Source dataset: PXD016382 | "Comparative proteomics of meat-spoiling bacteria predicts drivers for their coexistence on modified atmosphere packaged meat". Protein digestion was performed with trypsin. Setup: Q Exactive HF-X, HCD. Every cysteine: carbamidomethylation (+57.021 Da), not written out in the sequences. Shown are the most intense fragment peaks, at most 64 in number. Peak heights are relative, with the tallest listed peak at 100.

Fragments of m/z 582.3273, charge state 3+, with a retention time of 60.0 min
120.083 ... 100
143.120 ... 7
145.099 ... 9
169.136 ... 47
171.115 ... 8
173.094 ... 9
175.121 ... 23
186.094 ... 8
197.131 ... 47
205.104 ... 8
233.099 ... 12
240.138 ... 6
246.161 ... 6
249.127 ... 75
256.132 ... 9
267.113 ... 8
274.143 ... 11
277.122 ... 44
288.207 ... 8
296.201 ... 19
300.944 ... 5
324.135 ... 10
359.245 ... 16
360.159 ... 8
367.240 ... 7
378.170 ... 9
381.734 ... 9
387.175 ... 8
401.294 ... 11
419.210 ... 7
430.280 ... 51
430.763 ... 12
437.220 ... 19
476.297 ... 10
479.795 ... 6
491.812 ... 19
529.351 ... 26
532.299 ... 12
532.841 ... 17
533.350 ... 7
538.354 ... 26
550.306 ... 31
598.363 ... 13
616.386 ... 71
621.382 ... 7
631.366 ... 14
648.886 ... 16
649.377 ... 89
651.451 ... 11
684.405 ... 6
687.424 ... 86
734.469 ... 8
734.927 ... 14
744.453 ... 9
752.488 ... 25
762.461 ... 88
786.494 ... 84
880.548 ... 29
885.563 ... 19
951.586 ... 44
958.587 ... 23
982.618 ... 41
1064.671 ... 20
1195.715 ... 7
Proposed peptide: FETATMLAQTIHLLR (high, 99%)
Theoretical neutral mass: 1743.9342 Da
Mass error: +14.8 ppm
Bond coverage: 12 of 14
Protein match: Alpha,alpha-phosphotrehalase (treC, A0A7Z8D0K5)
Protein positions: 340-354
Observed mass: 1743.960 Da
Order taken from the database: F1-E2, T10-I11
Annotated peaks:
175.121	y1 +R
288.207	y2 +L
401.294	y3 +L
538.354	y4 +H
752.488	y6 +TI
880.548	y7 +Q
951.586	y8 +A
476.297	y8²⁺
1064.671	y9 +L
532.841	y9²⁺
1195.715	y10 +M
598.363	y10²⁺
648.886	y11²⁺ +T
684.405	y12²⁺ +A
734.927	y13²⁺ +T
277.122	b2 +FE
378.170	b3 +T
360.159	b3-H2O
249.127	a2
256.132	int TAT-H2O
274.143	int TAT
120.083	imm(F)
Apparently also in the isolation window: EHGIIVIPVVASVALAR/3 at m/z 582.03, with y2 246.161, b2 267.113, b3 324.135, y3 359.245, y4 430.280, b4 437.220, y5 529.351, b5 550.306, y6 616.386, b6 649.377, y7 687.424, b7 762.461, y8 786.494, y9 885.563, b9 958.587, y10 982.618